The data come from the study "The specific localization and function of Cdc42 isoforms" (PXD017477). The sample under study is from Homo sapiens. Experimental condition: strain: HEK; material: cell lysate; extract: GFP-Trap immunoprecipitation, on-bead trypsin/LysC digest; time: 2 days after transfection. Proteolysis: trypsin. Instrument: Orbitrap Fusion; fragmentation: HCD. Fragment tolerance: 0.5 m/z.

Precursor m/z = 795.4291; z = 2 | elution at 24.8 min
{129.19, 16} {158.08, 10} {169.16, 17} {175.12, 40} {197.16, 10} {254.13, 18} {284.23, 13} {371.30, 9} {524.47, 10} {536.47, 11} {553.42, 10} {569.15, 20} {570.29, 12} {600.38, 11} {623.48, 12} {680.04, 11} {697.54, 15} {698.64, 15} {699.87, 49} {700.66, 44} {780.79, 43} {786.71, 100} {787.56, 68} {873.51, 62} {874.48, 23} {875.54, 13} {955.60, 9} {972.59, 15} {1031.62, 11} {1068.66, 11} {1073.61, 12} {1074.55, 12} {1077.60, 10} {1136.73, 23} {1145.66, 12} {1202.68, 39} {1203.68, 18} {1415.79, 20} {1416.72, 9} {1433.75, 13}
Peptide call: SSPVGGGPRGPAGPALGR (98%)
Elemental formula: C67H112N24O21
Precursor mass error: +0.2 ppm
Matched intensity: 36%
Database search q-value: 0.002
Source protein: Cdc42 effector protein 1 (CDC42EP1, Q00587)
Residues: 302-319
Protein's organism: Homo sapiens
Interpreted peaks: y1-17 or b2-17 at 158.08, y1 or b2 at 175.12, b3-18 at 254.13, b4 at 371.30, y12^2 or y6-17 at 553.42, y7-18 or b15^2 at 623.48, b16^2 at 680.04, precursor-18^2 at 786.71, y11-17 at 1031.62, b13 at 1077.60, y13-17 at 1145.66, y14-17 at 1202.68, y14-17 isotope at 1203.68, y16 or b17 at 1415.79